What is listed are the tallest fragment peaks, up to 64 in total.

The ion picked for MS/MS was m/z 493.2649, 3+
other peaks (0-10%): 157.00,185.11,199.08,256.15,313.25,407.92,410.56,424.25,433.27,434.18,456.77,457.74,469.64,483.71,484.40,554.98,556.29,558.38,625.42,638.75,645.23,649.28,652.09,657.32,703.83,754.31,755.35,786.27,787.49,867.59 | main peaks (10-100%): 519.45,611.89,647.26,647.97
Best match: ALANAGLIEPESHR (confidence 99%)
Modifications: none | Error: +3.0 ppm | Share of listed intensity explained: 66% | Backbone bonds with an ion: 6 of 13 | From protein: Os09g0514600 protein (Os09g0514600, A0A5S6RBK7) | Protein positions: 70-83 | Observed mass: 1476.773 Da
Annotated peaks: 185.11 b2, 424.25 b5-NH3, 469.64 y13+++, 519.45 y9++, 554.98 y10++, 611.89 y11++, 625.42 y5, 647.26 y12++

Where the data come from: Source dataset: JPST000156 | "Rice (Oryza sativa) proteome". In terms of species, the sample is from Oryza sativa. Tryptic digests of cultured rice cell proteins, optionally fractionated by SCX or IEF; nanoLC-MS/MS on an LTQ Orbitrap hybrid ion trap-orbitrap. Sample details: material: undifferentiated cultured cells; extract: tryptic digest; fraction: IEF fraction 4. The digest was prepared with trypsin. The experiment used LTQ Orbitrap as its mass spectrometer. Fragment m/z values are accurate only to about 0.5.